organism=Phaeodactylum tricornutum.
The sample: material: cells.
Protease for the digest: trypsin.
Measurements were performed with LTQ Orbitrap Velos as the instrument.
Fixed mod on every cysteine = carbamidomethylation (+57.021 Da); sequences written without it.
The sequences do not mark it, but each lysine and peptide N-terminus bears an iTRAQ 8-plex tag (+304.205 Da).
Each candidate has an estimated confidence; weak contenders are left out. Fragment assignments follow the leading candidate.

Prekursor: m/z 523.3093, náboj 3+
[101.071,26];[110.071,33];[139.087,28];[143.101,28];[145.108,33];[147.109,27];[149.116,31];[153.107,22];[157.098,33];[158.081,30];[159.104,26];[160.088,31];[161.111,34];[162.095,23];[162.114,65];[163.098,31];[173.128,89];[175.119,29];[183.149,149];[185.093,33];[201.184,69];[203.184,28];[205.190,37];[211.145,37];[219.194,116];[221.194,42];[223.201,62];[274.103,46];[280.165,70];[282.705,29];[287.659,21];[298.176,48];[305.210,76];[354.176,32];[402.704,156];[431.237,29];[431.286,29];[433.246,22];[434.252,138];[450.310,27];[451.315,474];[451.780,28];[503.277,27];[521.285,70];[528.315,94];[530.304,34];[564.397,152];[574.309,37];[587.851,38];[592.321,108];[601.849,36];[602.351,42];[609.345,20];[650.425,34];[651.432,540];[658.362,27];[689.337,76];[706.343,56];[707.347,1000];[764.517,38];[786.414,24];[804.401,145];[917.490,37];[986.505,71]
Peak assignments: y1+ +K (451.315), y2+ +L (564.397), y2++ (282.705), y3+ +S (651.432), y4+ +I (764.517), y5++ +P (431.286), b1+ +E (434.252), b2+ +S (521.285), b3+ +A (592.321), b4+ +D (707.347), b5+ +P (804.401), b6+ +I (917.490), b2-H2O+ (503.277), b3-H2O+ (574.309), b4-H2O+ (689.337), b7-H2O+ (986.505), int PI-CO (183.149), int PI (211.145), int SAD (274.103), int PIS-H2O (280.165), int PIS (298.176), intact tag (305.210)
Possible peptides:
* ESADPISLK | 0.99
Mods: only the fixed ones
Calculated mass: 1566.9078 Da
Precursor error: -1.1 ppm
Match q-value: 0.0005
Protein: PITH domain-containing protein (PTTT1_LOCUS5019, A0A8J9X1C1)
Position in protein: 54-62
Precursor neutral mass: 1566.906 Da